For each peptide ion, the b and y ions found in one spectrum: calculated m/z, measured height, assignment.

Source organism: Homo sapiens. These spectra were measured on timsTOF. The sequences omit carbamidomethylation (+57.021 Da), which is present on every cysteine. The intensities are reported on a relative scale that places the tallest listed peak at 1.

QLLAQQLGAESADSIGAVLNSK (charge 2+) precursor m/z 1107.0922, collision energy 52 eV
add_peak(242.150, 0.517) <b2>
add_peak(348.188, 0.656) <y3>
add_peak(355.234, 0.606) <b3>
add_peak(426.271, 0.615) <b4>
add_peak(461.272, 0.443) <y4>
add_peak(560.340, 0.451) <y5>
add_peak(631.377, 1.000) <y6>
add_peak(682.388, 0.656) <b6>
add_peak(688.399, 0.344) <y7>
add_peak(795.472, 0.639) <b7>
add_peak(801.483, 0.697) <y8>
add_peak(852.494, 0.172) <b8>
add_peak(888.515, 0.565) <y9>
add_peak(923.531, 0.475) <b9>
add_peak(1052.573, 0.164) <b10>
add_peak(1074.579, 0.467) <y11>
add_peak(1161.611, 0.451) <y12>
add_peak(1210.643, 0.549) <b12>
add_peak(1290.654, 0.295) <y13>
add_peak(1361.691, 0.271) <y14>
add_peak(1418.712, 0.402) <y15>

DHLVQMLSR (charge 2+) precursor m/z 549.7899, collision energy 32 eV
add_peak(366.177, 0.738) <b3>
add_peak(465.246, 0.650) <b4>
add_peak(506.276, 0.417) <y4>
add_peak(593.304, 0.223) <b5>
add_peak(634.334, 0.835) <y5>
add_peak(724.345, 0.932) <b6>
add_peak(733.403, 1.000) <y6>
add_peak(846.487, 0.718) <y7>

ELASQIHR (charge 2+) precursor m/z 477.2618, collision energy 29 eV
add_peak(243.134, 0.167) <b2>
add_peak(312.178, 0.207) <y2>
add_peak(401.203, 0.109) <b4>
add_peak(425.262, 0.437) <y3>
add_peak(529.262, 0.113) <b5>
add_peak(553.320, 0.187) <y4>
add_peak(640.353, 0.523) <y5>
add_peak(642.346, 0.119) <b6>
add_peak(711.390, 1.000) <y6>
add_peak(779.405, 0.298) <b7>
add_peak(824.474, 0.036) <y7>

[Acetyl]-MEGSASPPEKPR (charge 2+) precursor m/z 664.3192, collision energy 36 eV
add_peak(360.122, 0.622) <b3>
add_peak(447.154, 0.307) <b4>
add_peak(626.362, 1.000) <y5>
add_peak(723.415, 0.736) <y6>
add_peak(810.447, 0.293) <y7>
add_peak(881.484, 0.500) <y8>

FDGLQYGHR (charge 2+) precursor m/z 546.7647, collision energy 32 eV
add_peak(263.103, 0.251) <b2>
add_peak(320.124, 0.406) <b3>
add_peak(369.199, 0.431) <y3>
add_peak(532.263, 0.724) <y4>
add_peak(561.267, 0.284) <b5>
add_peak(660.321, 1.000) <y5>
add_peak(773.405, 0.201) <y6>
add_peak(830.427, 0.887) <y7>
add_peak(945.454, 0.699) <y8>

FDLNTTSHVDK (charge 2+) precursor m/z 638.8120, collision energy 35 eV
add_peak(263.103, 0.968) <b2>
add_peak(376.187, 1.000) <b3>
add_peak(585.299, 0.430) <y5>
add_peak(686.347, 0.129) <y6>
add_peak(787.394, 0.473) <y7>
add_peak(901.437, 0.527) <y8>
add_peak(1014.521, 0.656) <y9>
add_peak(1129.548, 0.581) <y10>

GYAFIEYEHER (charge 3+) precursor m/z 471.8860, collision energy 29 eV
add_peak(292.129, 0.248) <b3>
add_peak(304.162, 0.369) <y2>
add_peak(367.167, 0.376) <y5^2>
add_peak(431.688, 0.238) <y6^2>
add_peak(441.220, 0.144) <y3>
add_peak(488.230, 0.228) <y7^2>
add_peak(561.764, 0.408) <y8^2>
add_peak(570.263, 0.668) <y4>
add_peak(597.283, 0.352) <y9^2>
add_peak(733.326, 1.000) <y5>
add_peak(844.388, 0.312) <b7>
add_peak(862.369, 0.832) <y6>
add_peak(973.430, 0.025) <b8>
add_peak(975.453, 0.468) <y7>
add_peak(1122.521, 0.144) <y8>

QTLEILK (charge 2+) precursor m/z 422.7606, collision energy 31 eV
add_peak(260.197, 0.612) <y2>
add_peak(373.281, 0.156) <y3>
add_peak(472.240, 0.263) <b4>
add_peak(502.324, 1.000) <y4>
add_peak(615.408, 0.375) <y5>
add_peak(716.455, 0.308) <y6>

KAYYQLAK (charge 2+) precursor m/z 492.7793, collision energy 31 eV
add_peak(331.234, 0.979) <y3>
add_peak(459.293, 0.653) <y4>
add_peak(526.266, 1.000) <b4>
add_peak(622.356, 0.790) <y5>
add_peak(654.325, 0.905) <b5>
add_peak(785.419, 0.568) <y6>
add_peak(838.446, 0.442) <b7>
add_peak(856.456, 0.600) <y7>